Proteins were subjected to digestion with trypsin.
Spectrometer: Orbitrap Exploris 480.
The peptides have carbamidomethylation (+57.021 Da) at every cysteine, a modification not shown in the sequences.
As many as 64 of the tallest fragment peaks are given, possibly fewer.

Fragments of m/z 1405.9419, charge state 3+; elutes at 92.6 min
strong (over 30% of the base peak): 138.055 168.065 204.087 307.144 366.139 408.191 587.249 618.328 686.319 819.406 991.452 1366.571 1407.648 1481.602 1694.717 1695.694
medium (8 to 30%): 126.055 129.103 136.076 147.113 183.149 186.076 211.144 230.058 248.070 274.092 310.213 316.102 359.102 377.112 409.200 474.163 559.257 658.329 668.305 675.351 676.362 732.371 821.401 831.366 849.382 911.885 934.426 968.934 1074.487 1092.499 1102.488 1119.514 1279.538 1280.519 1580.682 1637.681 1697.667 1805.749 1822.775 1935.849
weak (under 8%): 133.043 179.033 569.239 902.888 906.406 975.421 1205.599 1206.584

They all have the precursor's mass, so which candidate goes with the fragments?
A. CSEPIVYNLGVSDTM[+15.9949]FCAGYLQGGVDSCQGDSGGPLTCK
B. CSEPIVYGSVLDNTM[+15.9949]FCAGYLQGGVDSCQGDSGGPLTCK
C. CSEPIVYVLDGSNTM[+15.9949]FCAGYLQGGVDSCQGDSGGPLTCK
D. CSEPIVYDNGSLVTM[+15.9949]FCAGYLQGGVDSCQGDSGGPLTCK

The answer is B, CSEPIVYGSVLDNTM[+15.9949]FCAGYLQGGVDSCQGDSGGPLTCK. The b and y ions that match come to 25 for A, 28 for B, 25 for C and 25 for D.

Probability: 0.99
Peaks accounted for: y1-H2O (129.103) | a1 (133.043) | imm(Y) (136.076) | y1 (147.113) | internal PI-CO (183.149) | internal PI (211.144) | b2-H2O (230.058) | b2 (248.070) | y2 (307.144) | internal PIV (310.213) | b3-H2O (359.102) | b3 (377.112) | y3 (408.191) | b4 (474.163) | a5 (559.257) | b5-H2O (569.239) | b5 (587.249) | y5 (618.328) | y6-NH3 (658.329) | b6-H2O (668.305) | y6 (675.351) | b6 (686.319) | y7 (732.371) | y8 (819.406) | b7-H2O (831.366) | b7 (849.382) | y18-H2O^2 (902.888) | b8 (906.406) | y18^2 (911.885) | y9 (934.426) | b9-H2O (975.421) | y10 (991.452) | b10-H2O (1074.487) | b10 (1092.499) | y11-NH3 (1102.488) | y11 (1119.514) | b11 (1205.599) | y12 (1279.538) | y13 (1366.571) | y14 (1481.602) | y15 (1580.682) | y16 (1637.681) | y17 (1694.717) | y18-NH3 (1805.749) | y18 (1822.775) | y19 (1935.849)